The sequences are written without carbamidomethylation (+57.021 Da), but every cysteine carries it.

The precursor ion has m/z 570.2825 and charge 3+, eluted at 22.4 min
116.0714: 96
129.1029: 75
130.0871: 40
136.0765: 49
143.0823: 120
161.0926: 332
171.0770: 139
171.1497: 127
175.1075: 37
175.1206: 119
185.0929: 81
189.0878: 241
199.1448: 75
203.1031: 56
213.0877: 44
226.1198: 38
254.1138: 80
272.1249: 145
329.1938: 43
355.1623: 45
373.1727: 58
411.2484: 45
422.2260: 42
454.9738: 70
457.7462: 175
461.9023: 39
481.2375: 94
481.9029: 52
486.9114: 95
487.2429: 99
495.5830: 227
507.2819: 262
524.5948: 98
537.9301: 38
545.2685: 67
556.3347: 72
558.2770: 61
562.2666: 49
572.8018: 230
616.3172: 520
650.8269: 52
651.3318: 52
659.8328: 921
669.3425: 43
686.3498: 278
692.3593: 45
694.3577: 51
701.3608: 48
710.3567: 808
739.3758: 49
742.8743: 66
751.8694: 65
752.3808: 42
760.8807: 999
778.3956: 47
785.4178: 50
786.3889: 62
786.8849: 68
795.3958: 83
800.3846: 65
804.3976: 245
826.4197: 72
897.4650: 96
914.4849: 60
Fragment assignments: a2 161.0926; b2-H2O 171.0770; internal TT-CO 175.1075; y1 175.1206; internal TT-H2O 185.0929; b2 189.0878; internal TT 203.1031; internal QP 226.1198; b3-H2O 272.1249; internal EQP 355.1623; b4-H2O 373.1727; y3-NH3 411.2484; y7^2+ 422.2260; y8^2+ 457.7462; y9^2+ 507.2819; y4 556.3347; y10^2+ 572.8018; y11^2+ 616.3172; y12-H2O^2+ 650.8269; y12-H2O^2+ isotope 651.3318; y12^2+ 659.8328; y13^2+ 710.3567; y14-H2O^2+ 751.8694; y14^2+ 760.8807; y15-H2O^2+ 795.3958; y15^2+ 804.3976; y7-NH3 826.4197; y8-NH3 897.4650; y8 914.4849
Candidates, best first:
#1 TSTTSSMVASAEQPRR (0.99)
Monoisotopic mass: 1707.8210 Da
Error: +2.7 ppm
Bonds covered: 11 of 15
Protein match: Protein phosphatase inhibitor 2 family member B (PPP1R2B, Q6NXS1)
Protein's organism: Homo sapiens
Precursor neutral mass: 1707.826 Da
Stretches of unproven order: S10-E12, Q13-R15

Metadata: Biological source: Homo sapiens. The proteins had been digested by trypsin. The experiment used HCD for fragmentation.